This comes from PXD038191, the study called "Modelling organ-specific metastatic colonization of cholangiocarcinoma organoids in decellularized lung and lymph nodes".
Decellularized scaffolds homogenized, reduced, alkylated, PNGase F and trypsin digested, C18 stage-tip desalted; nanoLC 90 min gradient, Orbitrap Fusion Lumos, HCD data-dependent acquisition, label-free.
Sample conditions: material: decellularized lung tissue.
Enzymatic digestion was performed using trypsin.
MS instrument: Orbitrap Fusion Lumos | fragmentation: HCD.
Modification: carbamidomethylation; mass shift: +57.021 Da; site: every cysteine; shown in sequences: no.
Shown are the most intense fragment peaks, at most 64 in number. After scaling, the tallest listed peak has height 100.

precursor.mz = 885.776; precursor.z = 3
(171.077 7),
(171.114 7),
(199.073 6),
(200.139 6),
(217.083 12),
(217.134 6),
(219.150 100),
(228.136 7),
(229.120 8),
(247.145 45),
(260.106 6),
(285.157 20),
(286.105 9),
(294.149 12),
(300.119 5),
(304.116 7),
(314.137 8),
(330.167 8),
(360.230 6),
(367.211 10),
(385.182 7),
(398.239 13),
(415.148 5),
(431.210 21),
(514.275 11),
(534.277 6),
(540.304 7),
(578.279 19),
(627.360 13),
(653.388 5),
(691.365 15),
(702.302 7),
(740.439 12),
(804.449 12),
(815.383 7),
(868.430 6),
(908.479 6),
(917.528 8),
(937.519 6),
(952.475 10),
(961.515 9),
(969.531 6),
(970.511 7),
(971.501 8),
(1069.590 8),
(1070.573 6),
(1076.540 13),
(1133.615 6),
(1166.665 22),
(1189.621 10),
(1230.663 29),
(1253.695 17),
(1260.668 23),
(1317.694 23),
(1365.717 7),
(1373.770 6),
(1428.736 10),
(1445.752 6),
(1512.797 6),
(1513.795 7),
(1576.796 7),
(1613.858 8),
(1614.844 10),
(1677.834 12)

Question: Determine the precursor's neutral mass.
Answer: The calculation (m/z − 1.00728) × 3 returns 2654.306 Da.

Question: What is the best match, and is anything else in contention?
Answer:
* FVLDTSESVTMQSPTDILLFHM(+15.99)K, 0.99

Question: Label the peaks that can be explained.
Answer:
y2: 294.15
y3: 431.21
y4: 578.28
y5: 691.37
y6: 804.45
y7: 917.53
y9: 1133.62
y10: 1230.66
y11: 1317.69
y12: 1445.75
y13: 1576.80
y14: 1677.83
b2: 247.15
b3: 360.23
y3-CH4SO: 367.21
y10-CH4SO: 1166.67
y11-CH4SO: 1253.70
y12-NH3: 1428.74
y13-CH4SO: 1512.80
a2: 219.15
internal-DT-H2O: 199.07
internal-DT: 217.08
internal-LD: 229.12
internal-MQ: 260.11
internal-DTS-H2O: 286.11
internal-DTS: 304.12
internal-PTD: 314.14
internal-LDT: 330.17
internal-PTDIL: 540.30
internal-PTDILL: 653.39
y13-CH4SO 13C: 1513.80

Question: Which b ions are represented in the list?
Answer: b2 and b3.

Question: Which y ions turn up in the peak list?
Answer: y2, y3, y4, y5, y6, y7, y9, y10, y11, y12, y13 and y14.

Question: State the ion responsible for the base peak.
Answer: That peak, m/z 219.150, is a2: the first 2 residues (FV), charge 1+, minus CO.